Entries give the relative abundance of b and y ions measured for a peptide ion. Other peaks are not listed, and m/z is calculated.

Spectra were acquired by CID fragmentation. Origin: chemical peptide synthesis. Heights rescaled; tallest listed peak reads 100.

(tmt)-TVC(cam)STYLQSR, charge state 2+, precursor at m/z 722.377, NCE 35
262.151 ... 6 (y2)
331.218 ... 48 (b1)
384.206 ... 3 (y6²⁺)
390.210 ... 10 (y3)
430.286 ... 39 (b2)
503.294 ... 14 (y4)
590.317 ... 26 (b3)
666.357 ... 16 (y5)
677.349 ... 45 (b4)
767.405 ... 16 (y6)
778.397 ... 39 (b5)
854.437 ... 37 (y7)
941.460 ... 80 (b6)
1014.467 ... 100 (y8)
1054.544 ... 66 (b7)
1113.536 ... 71 (y9)
1182.603 ... 36 (b8)
1269.635 ... 24 (b9)

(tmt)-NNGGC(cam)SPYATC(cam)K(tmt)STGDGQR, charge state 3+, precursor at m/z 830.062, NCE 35
344.213 ... 2 (b1)
360.199 ... 23 (y3)
360.667 ... 4 (y7²⁺)
458.256 ... 1 (b2)
475.226 ... 2 (y4)
515.278 ... 1 (b3)
532.247 ... 1 (y5)
572.299 ... 2 (b4)
619.311 ... 2 (y9²⁺)
633.295 ... 3 (y6)
669.835 ... 3 (y10²⁺)
705.354 ... 4 (y11²⁺)
720.327 ... 3 (y7)
732.330 ... 5 (b5)
786.885 ... 3 (y12²⁺)
819.362 ... 5 (b6)
878.928 ... 5 (y14²⁺)
884.929 ... 5 (b12²⁺)
928.445 ... 4 (b13²⁺)
978.969 ... 5 (b14²⁺)
987.454 ... 3 (y16²⁺)
1007.480 ... 3 (b15²⁺)
1015.965 ... 10 (y17²⁺)
1064.993 ... 100 (b16²⁺)
1072.986 ... 3 (y18²⁺)
1079.478 ... 3 (b8)
1093.504 ... 1 (b17²⁺)
1150.515 ... 4 (b9)
1157.533 ... 10 (b18²⁺)
1251.562 ... 1 (b10)
1338.663 ... 2 (y10)

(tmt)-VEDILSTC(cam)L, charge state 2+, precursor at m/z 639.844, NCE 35
292.133 ... 51 (y2)
393.180 ... 31 (y3)
458.281 ... 3 (b2)
480.212 ... 51 (y4)
573.308 ... 5 (b3)
593.296 ... 25 (y5)
686.392 ... 34 (b4)
706.380 ... 2 (y6)
799.476 ... 100 (b5)
886.508 ... 52 (b6)
987.556 ... 71 (b7)
1147.587 ... 2 (b8)

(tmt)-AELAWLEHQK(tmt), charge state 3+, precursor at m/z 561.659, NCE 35
252.671 ... 1 (y2²⁺)
301.207 ... 2 (b1)
321.200 ... 64 (y3²⁺)
376.276 ... 81 (y1)
385.722 ... 5 (y4²⁺)
430.250 ... 9 (b2)
442.264 ... 14 (y5²⁺)
504.334 ... 100 (y2)
535.303 ... 7 (y6²⁺)
543.334 ... 7 (b3)
570.822 ... 1 (y7²⁺)
590.322 ... 46 (b8²⁺)
614.371 ... 50 (b4)
627.364 ... 6 (y8²⁺)
641.393 ... 50 (y3)
654.351 ... 48 (b9²⁺)
691.885 ... 2 (y9²⁺)
770.436 ... 24 (y4)
800.450 ... 55 (b5)
883.520 ... 4 (y5)
913.534 ... 25 (b6)
1042.577 ... 52 (b7)
1179.636 ... 1 (b8)

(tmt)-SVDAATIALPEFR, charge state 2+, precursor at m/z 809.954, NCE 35
317.202 ... 9 (b1)
322.187 ... 30 (y2)
416.271 ... 7 (b2)
451.230 ... 1 (y3)
531.298 ... 100 (b3)
548.283 ... 20 (y4)
602.335 ... 16 (b4)
661.367 ... 10 (y5)
673.372 ... 16 (b5)
732.404 ... 18 (y6)
774.419 ... 16 (b6)
845.488 ... 10 (y7)
887.504 ... 17 (b7)
946.536 ... 19 (y8)
958.541 ... 52 (b8)
1017.573 ... 17 (y9)
1071.625 ... 45 (b9)
1088.610 ... 90 (y10)
1203.637 ... 17 (y11)
1297.720 ... 14 (b11)
1302.705 ... 11 (y12)
1444.788 ... 2 (b12)

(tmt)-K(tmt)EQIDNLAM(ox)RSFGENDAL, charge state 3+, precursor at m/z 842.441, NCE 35
358.739 ... 9 (b2²⁺)
422.768 ... 9 (b3²⁺)
479.310 ... 5 (b4²⁺)
536.824 ... 100 (b5²⁺)
587.428 ... 5 (b1)
593.845 ... 23 (b6²⁺)
650.387 ... 14 (b7²⁺)
685.906 ... 23 (b8²⁺)
727.341 ... 5 (y13²⁺)
759.424 ... 9 (b9²⁺)
765.341 ... 9 (y7)
954.524 ... 18 (b12²⁺)
983.035 ... 5 (b13²⁺)
1047.556 ... 14 (b14²⁺)
1072.640 ... 14 (b5)
1104.578 ... 9 (b15²⁺)
1155.510 ... 5 (y10)
1162.091 ... 18 (b16²⁺)
1197.610 ... 9 (b17²⁺)
1226.547 ... 5 (y11)
1453.674 ... 9 (y13)

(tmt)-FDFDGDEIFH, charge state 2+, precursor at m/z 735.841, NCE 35
303.145 ... 27 (y2)
377.239 ... 6 (b1)
416.229 ... 5 (y3)
490.211 ... 2 (y8²⁺)
492.266 ... 26 (b2)
545.272 ... 14 (y4)
639.334 ... 7 (b3)
660.299 ... 1 (y5)
717.320 ... 22 (y6)
754.361 ... 53 (b4)
811.382 ... 5 (b5)
832.347 ... 2 (y7)
926.409 ... 48 (b6)
979.416 ... 14 (y8)
1055.452 ... 61 (b7)
1094.443 ... 2 (y9)
1168.536 ... 90 (b8)
1315.604 ... 100 (b9)

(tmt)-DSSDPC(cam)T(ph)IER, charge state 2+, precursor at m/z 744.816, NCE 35
304.162 ... 2 (y2)
345.197 ... 3 (b1)
417.246 ... 6 (y3)
432.229 ... 1 (b2)
485.689 ... 2 (y7²⁺)
519.261 ... 1 (b3)
598.260 ... 1 (y4)
634.288 ... 100 (b4)
758.290 ... 14 (y5)
855.343 ... 48 (y6)
1144.434 ... 2 (y9)
1314.512 ... 1 (b9)

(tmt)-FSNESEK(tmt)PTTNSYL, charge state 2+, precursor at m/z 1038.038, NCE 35
377.239 ... 9 (b1)
464.271 ... 7 (b2)
496.240 ... 1 (y4)
578.314 ... 11 (b3)
641.348 ... 46 (y9²⁺)
689.374 ... 7 (b8²⁺)
698.336 ... 1 (y6)
707.356 ... 32 (b4)
739.898 ... 25 (b9²⁺)
790.422 ... 26 (b10²⁺)
794.388 ... 14 (b5)
795.388 ... 26 (y7)
847.443 ... 100 (b11²⁺)
890.960 ... 98 (b12²⁺)
923.431 ... 52 (b6)
972.491 ... 97 (b13²⁺)
1152.646 ... 39 (y8)
1280.689 ... 75 (b7)
1281.689 ... 35 (y9)
1368.721 ... 25 (y10)
1478.789 ... 4 (b9)
1497.763 ... 4 (y11)
1579.837 ... 2 (b10)
1611.806 ... 4 (y12)
1693.880 ... 1 (b11)
1698.838 ... 10 (y13)

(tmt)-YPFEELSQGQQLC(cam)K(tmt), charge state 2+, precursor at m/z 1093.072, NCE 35
376.276 ... 13 (y1)
393.234 ... 35 (b1)
490.286 ... 2 (b2)
536.306 ... 28 (y2)
589.313 ... 1 (y8²⁺)
637.355 ... 7 (b3)
649.390 ... 18 (y3)
766.397 ... 27 (b4)
774.898 ... 1 (y11²⁺)
777.449 ... 21 (y4)
895.440 ... 46 (b5)
896.959 ... 34 (y13²⁺)
905.508 ... 11 (y5)
962.529 ... 64 (y6)
1008.524 ... 40 (b6)
1095.556 ... 3 (b7)
1177.620 ... 69 (y8)
1223.615 ... 23 (b8)
1280.636 ... 9 (b9)
1290.704 ... 37 (y9)
1408.695 ... 15 (b10)
1419.746 ... 29 (y10)
1536.753 ... 13 (b11)
1548.789 ... 11 (y11)
1649.837 ... 17 (b12)
1695.857 ... 6 (y12)
1792.910 ... 100 (y13)
1809.868 ... 10 (b13)

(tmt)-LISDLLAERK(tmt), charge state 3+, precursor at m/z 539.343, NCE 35
266.692 ... 6 (y2²⁺)
343.254 ... 3 (b1)
376.276 ... 5 (y1)
456.338 ... 2 (b2)
479.816 ... 100 (y6²⁺)
580.845 ... 3 (y8²⁺)
620.877 ... 3 (b9²⁺)
637.388 ... 8 (y9²⁺)
658.397 ... 37 (b4)
732.457 ... 2 (y4)
771.481 ... 7 (b5)
884.565 ... 2 (b6)
1084.645 ... 2 (b8)

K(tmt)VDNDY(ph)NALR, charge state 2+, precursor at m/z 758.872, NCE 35
288.203 ... 5 (y2)
359.240 ... 5 (y3)
401.219 ... 2 (b5²⁺)
416.173 ... 3 (y6²⁺)
457.334 ... 36 (b2)
473.283 ... 10 (y4)
522.734 ... 2 (b6²⁺)
530.708 ... 14 (y8²⁺)
572.361 ... 100 (b3)
579.755 ... 3 (b7²⁺)
615.274 ... 17 (b8²⁺)
671.816 ... 4 (b9²⁺)
686.403 ... 11 (b4)
716.313 ... 87 (y5)
801.430 ... 80 (b5)
831.340 ... 6 (y6)
945.383 ... 86 (y7)
1044.460 ... 10 (b6)
1060.410 ... 24 (y8)
1158.503 ... 5 (b7)
1159.478 ... 5 (y9)
1229.540 ... 8 (b8)
1342.624 ... 24 (b9)

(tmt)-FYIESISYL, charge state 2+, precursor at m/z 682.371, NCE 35
295.165 ... 33 (y2)
382.197 ... 42 (y3)
582.313 ... 8 (y5)
653.386 ... 8 (b3)
782.429 ... 17 (b4)
869.461 ... 8 (b5)
982.545 ... 100 (b6)
1069.577 ... 58 (b7)